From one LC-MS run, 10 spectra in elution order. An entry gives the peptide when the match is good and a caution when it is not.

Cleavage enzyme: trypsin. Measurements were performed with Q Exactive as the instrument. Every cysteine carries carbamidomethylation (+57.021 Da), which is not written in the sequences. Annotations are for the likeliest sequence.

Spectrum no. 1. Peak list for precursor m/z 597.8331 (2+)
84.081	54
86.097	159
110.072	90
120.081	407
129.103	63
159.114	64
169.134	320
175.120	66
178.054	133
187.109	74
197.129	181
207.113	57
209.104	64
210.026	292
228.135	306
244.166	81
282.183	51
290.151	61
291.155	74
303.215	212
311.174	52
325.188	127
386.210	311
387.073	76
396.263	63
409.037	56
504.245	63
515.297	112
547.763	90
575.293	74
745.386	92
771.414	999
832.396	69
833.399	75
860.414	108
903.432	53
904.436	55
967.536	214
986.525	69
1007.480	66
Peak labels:
86.10,imm(L/I)
169.13,PV-CO internal
175.12,y1
197.13,PV internal
228.14,b2
311.17,NPV internal
325.19,b3
386.21,y7++
575.29,y5
771.41,y7
967.54,y9
Peptide matches:
* LNPVPVTGQNR: high
Monoisotopic mass: 1193.6517 Da
Intensity explained: 50%
Bonds covered: 5 of 10
Precursor neutral mass: 1193.652 Da

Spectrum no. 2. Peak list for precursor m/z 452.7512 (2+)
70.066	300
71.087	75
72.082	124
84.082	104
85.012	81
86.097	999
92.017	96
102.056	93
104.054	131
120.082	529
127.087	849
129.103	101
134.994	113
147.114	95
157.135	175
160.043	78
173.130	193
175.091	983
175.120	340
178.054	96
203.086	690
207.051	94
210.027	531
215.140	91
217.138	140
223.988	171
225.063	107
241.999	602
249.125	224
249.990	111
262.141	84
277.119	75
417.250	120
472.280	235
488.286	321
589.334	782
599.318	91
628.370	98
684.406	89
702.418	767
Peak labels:
86.10,imm(L/I)
102.06,imm(E)
104.05,imm(M)
175.09,a2
175.12,y1
203.09,b2
215.14,LT internal
417.25,y3
488.29,y4
589.33,y5
684.41,y6-H2O
702.42,y6
Peptide matches:
* AMLTALER: high
Monoisotopic mass: 903.4848 Da
Intensity explained: 49%
Bonds covered: 5 of 7
Precursor neutral mass: 903.488 Da

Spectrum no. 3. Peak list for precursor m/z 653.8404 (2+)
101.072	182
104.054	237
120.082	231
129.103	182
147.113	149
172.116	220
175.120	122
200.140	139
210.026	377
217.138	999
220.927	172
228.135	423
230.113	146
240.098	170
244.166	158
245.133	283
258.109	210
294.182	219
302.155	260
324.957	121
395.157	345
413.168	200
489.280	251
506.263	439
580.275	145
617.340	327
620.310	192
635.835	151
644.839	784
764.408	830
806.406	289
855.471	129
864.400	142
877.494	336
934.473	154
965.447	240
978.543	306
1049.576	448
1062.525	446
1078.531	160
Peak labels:
101.07,a1
120.08,imm(F)
175.12,y1
200.14,NL-CO internal
228.14,NL internal
230.11,a2
240.10,b2-H2O
258.11,b2
413.17,b4-NH3
489.28,y4
617.34,y5
644.84,parent-H2O++
764.41,y6
877.49,y7
978.54,y8
1049.58,y9
Peptide matches:
* QEATLFQSNLR: high
Monoisotopic mass: 1305.6677 Da
Intensity explained: 45%
Bonds covered: 7 of 10
Precursor neutral mass: 1305.666 Da

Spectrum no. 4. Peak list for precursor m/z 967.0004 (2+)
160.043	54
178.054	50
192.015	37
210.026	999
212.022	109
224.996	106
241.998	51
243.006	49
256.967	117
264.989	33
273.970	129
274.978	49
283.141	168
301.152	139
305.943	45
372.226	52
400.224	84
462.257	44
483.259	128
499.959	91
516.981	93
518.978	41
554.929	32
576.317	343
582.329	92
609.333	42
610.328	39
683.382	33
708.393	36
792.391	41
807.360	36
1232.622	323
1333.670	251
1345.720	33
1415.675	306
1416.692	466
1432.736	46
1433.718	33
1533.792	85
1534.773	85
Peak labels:
283.14,b3-H2O
301.15,b3
372.23,a4
400.22,b4
483.26,b5-H2O
576.32,y5
582.33,b6-H2O
683.38,b7-H2O
792.39,y7
1232.62,y11
1333.67,y12
1432.74,y13
1533.79,y14
Peptide matches:
* ATQVTVTPETLTDPNAFK: fairly high
Monoisotopic mass: 1931.9840 Da
Intensity explained: 36%
Bonds covered: 7 of 17
Precursor neutral mass: 1931.986 Da

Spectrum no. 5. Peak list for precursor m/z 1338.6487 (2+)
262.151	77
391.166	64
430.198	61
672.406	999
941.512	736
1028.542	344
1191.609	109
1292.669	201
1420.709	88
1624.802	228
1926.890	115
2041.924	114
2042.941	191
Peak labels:
262.15,y2
672.41,y6
941.51,y9
1028.54,y10
1191.61,y11
1292.67,y12
1420.71,y13
1624.80,y15
1926.89,y18
2041.92,y19
2042.94,y19 isotope
Peptide matches:
* ISGTYIDNSTGFQTYSPGDPTLVSR: fairly high
Monoisotopic mass: 2675.2715 Da
Intensity explained: 96%
Bonds covered: 10 of 24
Precursor neutral mass: 2675.283 Da

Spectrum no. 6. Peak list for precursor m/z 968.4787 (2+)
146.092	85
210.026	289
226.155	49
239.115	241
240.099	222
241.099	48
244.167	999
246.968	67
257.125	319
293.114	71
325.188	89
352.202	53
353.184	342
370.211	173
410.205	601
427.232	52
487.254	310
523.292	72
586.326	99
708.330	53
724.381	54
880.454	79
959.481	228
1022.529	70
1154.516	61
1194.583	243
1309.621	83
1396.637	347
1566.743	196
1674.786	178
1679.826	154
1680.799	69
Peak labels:
226.16,y2-H2O
239.12,b2-H2O
240.10,b2-NH3
244.17,y2
257.13,b2
352.20,b3-H2O
353.18,b3-NH3
370.21,b3
410.21,b4-NH3
427.23,b4
487.25,y5
523.29,b5-NH3
586.33,y6
880.45,y8
959.48,parent-H2O++
1022.53,y10
1194.58,y12
1309.62,y13
1396.64,y14
1566.74,y16
1674.79,b17-H2O
1679.83,y17
Peptide matches:
* QQLGLSDGDAAFFVAGDPK: high
Monoisotopic mass: 1934.9374 Da
Intensity explained: 85%
Bonds covered: 11 of 18
Precursor neutral mass: 1934.943 Da

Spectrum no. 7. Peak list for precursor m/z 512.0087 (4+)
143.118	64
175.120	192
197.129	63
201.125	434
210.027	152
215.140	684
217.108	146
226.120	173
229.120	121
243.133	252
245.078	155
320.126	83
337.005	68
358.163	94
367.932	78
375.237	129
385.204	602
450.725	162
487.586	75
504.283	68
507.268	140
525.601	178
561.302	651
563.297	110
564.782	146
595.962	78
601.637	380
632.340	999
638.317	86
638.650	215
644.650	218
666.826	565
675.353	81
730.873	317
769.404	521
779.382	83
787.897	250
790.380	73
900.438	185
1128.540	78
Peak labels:
175.12,y1
201.13,SI internal
215.14,a2
229.12,DI internal
243.13,b2
245.08,ED internal
320.13,GFD internal
358.16,b3
375.24,y3
385.20,y7++
450.73,y8++
487.59,y13+++
504.28,y4
507.27,y9++
525.60,y14+++
561.30,y5
563.30,y15+++
564.78,y10++
601.64,y16+++
632.34,y6
638.32,y11++
644.65,y17+++
666.83,y12++
730.87,y13++
769.40,y7
779.38,y14-NH3++
787.90,y14++
900.44,y8
1128.54,y10
Peptide matches:
* LEDINKGFDLMHAGESIR: high
Monoisotopic mass: 2044.0048 Da
Intensity explained: 87%
Bonds covered: 16 of 17
Precursor neutral mass: 2044.006 Da

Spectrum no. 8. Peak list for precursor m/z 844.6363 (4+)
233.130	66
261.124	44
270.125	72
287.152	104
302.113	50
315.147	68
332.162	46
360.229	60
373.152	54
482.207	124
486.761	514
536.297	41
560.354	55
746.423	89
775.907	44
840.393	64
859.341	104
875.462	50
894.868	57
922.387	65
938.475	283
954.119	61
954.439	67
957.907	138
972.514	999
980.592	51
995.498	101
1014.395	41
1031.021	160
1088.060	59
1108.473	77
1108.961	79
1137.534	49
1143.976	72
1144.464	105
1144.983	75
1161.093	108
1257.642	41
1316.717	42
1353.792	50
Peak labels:
233.13,PY-CO internal
261.12,PY internal
287.15,a2
302.11,WD internal
315.15,b2
332.16,PYA internal
373.15,AWD internal
486.76,y9++
536.30,y10++
560.35,y5
746.42,y7
875.46,y8
922.39,b16-H2O++
957.91,b17-H2O++
972.51,y9
1108.96,b19-NH3++
1143.98,b20-H2O++
1144.46,b20-NH3++
1257.64,y12
Peptide matches:
* QWTTPYAATEEMHDEAAWDAVPEADKVSAR: low
Precursor neutral mass: 3374.516 Da

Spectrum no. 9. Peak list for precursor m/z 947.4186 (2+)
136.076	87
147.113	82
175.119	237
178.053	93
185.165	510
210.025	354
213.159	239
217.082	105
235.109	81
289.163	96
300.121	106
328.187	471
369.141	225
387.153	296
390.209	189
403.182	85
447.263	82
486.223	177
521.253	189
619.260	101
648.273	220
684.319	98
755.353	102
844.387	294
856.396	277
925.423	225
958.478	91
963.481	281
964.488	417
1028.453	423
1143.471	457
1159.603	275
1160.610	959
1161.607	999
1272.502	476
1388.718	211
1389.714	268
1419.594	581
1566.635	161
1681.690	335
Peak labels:
136.08,imm(Y)
175.12,y1
185.17,a2
213.16,b2
217.08,DT internal
235.11,AY internal
289.16,y3
328.19,b3
390.21,y4
486.22,y9++
521.25,y5
684.32,y6
755.35,y7
856.40,y8
1028.45,y10
1143.47,y11
1272.50,y12
1419.59,y13
1566.64,y14
1681.69,y15
Peptide matches:
* IVDFFEDGDTAYMTGGR: high
Monoisotopic mass: 1892.8251 Da
Intensity explained: 48%
Bonds covered: 14 of 16
Precursor neutral mass: 1892.823 Da

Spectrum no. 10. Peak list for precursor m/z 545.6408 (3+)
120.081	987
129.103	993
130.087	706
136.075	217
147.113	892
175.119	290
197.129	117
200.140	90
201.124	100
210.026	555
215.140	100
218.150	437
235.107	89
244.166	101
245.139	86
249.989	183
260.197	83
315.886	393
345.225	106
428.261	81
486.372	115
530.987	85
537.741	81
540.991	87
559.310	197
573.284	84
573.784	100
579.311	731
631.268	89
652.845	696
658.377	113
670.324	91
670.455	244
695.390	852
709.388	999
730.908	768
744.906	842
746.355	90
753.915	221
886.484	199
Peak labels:
120.08,imm(F)
129.10,y1-H2O
130.09,y1-NH3
147.11,y1
200.14,y2-H2O
201.12,y2-NH3
218.15,y2
428.26,b4
579.31,b10++
652.85,b11++
658.38,b6
695.39,y12-H2O++
709.39,b12++
730.91,y13-H2O++
744.91,b13++
886.48,b8
Peptide matches:
* RALSMVIDRDFLAK: high
Monoisotopic mass: 1633.8974 Da
Intensity explained: 71%
Bonds covered: 7 of 13
Precursor neutral mass: 1633.901 Da